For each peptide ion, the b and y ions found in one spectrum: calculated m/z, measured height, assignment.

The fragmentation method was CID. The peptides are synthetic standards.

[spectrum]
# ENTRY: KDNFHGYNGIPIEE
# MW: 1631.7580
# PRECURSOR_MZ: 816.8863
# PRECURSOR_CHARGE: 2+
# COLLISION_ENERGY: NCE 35
# MZ, Height, Annotation
277.103, 2, y2
487.240, 52, y4
573.770, 3, b10++
600.324, 2, y5
622.296, 4, b11++
642.299, 7, b5
657.345, 5, y6
678.838, 13, b12++
699.321, 2, b6
743.360, 32, b13++
752.839, 4, y13++
771.388, 2, y7
862.384, 3, b7
976.427, 5, b8
991.473, 2, y9
1033.449, 2, b9
1128.532, 5, y10
1146.533, 100, b10
1356.670, 5, b12
1389.643, 1, y12
1504.670, 1, y13

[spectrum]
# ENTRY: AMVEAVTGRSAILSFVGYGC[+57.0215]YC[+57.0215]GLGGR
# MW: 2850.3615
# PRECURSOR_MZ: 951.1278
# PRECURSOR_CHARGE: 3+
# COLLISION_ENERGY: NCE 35
# MZ, Height, Annotation
289.162, 9, y3
402.246, 3, y4
459.267, 17, y5
500.210, 1, y9++
502.233, 1, b5
537.274, 1, b11++
581.742, 7, y10++
593.816, 10, b12++
601.301, 5, b6
610.253, 11, y11++
619.298, 23, y6
650.358, 8, b13++
659.787, 11, y12++
693.874, 10, b14++
702.349, 15, b7
733.321, 5, y13++
759.371, 22, b8
767.408, 9, b15++
776.837, 10, y14++
782.361, 20, y7
816.943, 49, b16++
833.379, 8, y15++
845.453, 34, b17++
889.921, 6, y16++
915.472, 19, b9
925.440, 4, y17++
926.985, 49, b18++
942.392, 27, y8
955.496, 1, b19++
999.414, 80, y9
1002.504, 2, b10
1035.511, 17, b20++
1073.541, 11, b11
1075.517, 4, y20++
1117.043, 25, b21++
1126.041, 2, y21++
1162.477, 28, y10
1175.575, 2, y22++
1186.625, 19, b12
1197.058, 45, b22++
1211.094, 1, y23++
1219.498, 74, y11
1225.569, 11, b23++
1282.111, 100, b24++
1299.709, 16, b13
1310.621, 37, b25++
1318.567, 14, y12
1339.132, 9, b26++
1386.741, 6, b14
1465.635, 2, y13
1533.809, 5, b15
1552.667, 3, y14
1632.878, 9, b16
1689.899, 3, b17
1852.963, 2, b18

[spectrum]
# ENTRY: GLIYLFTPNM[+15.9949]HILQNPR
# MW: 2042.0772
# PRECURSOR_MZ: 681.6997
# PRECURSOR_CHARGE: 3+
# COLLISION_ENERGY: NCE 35
# MZ, Height, Annotation
284.197, 5, b3
447.260, 8, b4
560.344, 23, b5
569.793, 1, y9++
618.319, 39, y10++
668.843, 35, y11++
707.413, 9, b6
708.871, 3, b12++
742.377, 100, y12++
798.919, 43, y13++
808.460, 9, b7
880.451, 65, y14++
936.993, 5, y15++

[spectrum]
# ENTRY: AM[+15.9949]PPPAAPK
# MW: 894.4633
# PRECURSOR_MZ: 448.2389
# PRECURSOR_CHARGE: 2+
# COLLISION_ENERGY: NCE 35
# MZ, Height, Annotation
219.080, 25, b2
339.203, 23, y7++
412.720, 1, y8++
580.345, 1, y6
677.398, 100, y7

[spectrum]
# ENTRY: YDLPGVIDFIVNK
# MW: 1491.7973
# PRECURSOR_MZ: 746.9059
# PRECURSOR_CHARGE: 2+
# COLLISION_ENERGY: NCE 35
# MZ, Height, Annotation
261.156, 5, y2
279.098, 14, b2
360.224, 5, y3
392.182, 24, b3
473.308, 3, y4
474.282, 2, y8++
489.234, 3, b4
546.256, 1, b5
551.319, 96, y10++
607.861, 71, y11++
620.377, 5, y5
645.324, 19, b6
665.374, 2, y12++
735.404, 16, y6
758.408, 4, b7
848.488, 34, y7
873.435, 5, b8
947.556, 2, y8
1004.578, 9, y9
1020.504, 4, b9
1101.630, 100, y10
1133.588, 10, b10
1214.714, 6, y11
1232.656, 13, b11
1329.741, 2, y12
1346.699, 2, b12

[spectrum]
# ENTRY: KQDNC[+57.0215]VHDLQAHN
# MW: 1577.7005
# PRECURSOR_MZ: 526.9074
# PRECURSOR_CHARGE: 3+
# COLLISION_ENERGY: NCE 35
# MZ, Height, Annotation
235.111, 2, y4++
257.161, 4, b2
270.120, 12, y2
323.634, 5, b5++
341.157, 11, y3
372.188, 12, b3
373.169, 4, b6++
417.696, 34, y7++
441.698, 23, b7++
467.230, 30, y8++
469.215, 12, y4
486.231, 5, b4
499.211, 34, b8++
547.246, 11, y9++
555.753, 11, b9++
582.299, 27, y5
604.267, 48, y10++
619.783, 34, b10++
646.261, 14, b5
655.301, 46, b11++
661.781, 41, y11++
697.326, 48, y6
723.831, 48, b12++
725.810, 100, y12++
745.330, 21, b6
834.385, 27, y7
933.454, 4, y8
1093.484, 4, y9
1110.500, 4, b9

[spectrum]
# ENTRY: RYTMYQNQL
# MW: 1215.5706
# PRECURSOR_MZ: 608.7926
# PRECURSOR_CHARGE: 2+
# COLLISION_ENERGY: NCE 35
# MZ, Height, Annotation
260.160, 3, y2
276.634, 3, b4++
320.172, 3, b2
374.203, 6, y3
421.219, 6, b3
422.195, 5, b6++
479.216, 8, b7++
502.262, 10, y4
543.245, 100, b8++
552.260, 48, b4
665.325, 10, y5
715.323, 21, b5
796.366, 3, y6
843.382, 27, b6
957.425, 10, b7
1085.483, 5, b8

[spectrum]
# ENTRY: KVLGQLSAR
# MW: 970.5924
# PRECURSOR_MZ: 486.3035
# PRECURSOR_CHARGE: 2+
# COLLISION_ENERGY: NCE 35
# MZ, Height, Annotation
175.119, 2, y1
228.171, 7, b2
246.156, 1, y2
333.188, 6, y3
341.255, 5, b3
372.722, 1, y7++
398.276, 2, b4
422.256, 2, y8++
446.272, 8, y4
526.335, 1, b5
574.331, 6, y5
631.352, 42, y6
639.419, 2, b6
726.451, 2, b7
744.436, 100, y7
797.488, 2, b8
843.505, 46, y8

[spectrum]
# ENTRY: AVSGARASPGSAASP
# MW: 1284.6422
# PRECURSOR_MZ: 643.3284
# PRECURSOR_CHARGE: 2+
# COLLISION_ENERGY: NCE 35
# MZ, Height, Annotation
203.103, 3, y2
471.244, 1, b11++
506.762, 3, b12++
542.305, 13, b6
558.276, 1, y13++
586.283, 100, y7
613.342, 2, b7
700.374, 11, b8
941.480, 2, b11
1012.517, 3, b12
1083.554, 12, b13
1170.586, 8, b14

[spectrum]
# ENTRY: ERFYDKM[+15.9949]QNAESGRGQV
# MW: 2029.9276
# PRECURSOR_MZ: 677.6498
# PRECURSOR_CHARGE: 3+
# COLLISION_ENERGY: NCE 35
# MZ, Height, Annotation
516.289, 14, y5
557.753, 9, b8++
596.283, 14, b4
596.772, 14, y11++
603.321, 45, y6
614.774, 14, b9++
650.293, 100, b10++
660.820, 27, y12++
711.310, 32, b5
714.814, 9, b11++
732.363, 45, y7
803.401, 36, y8
839.405, 18, b6
873.399, 9, y15++
917.444, 23, y9
1045.502, 9, y10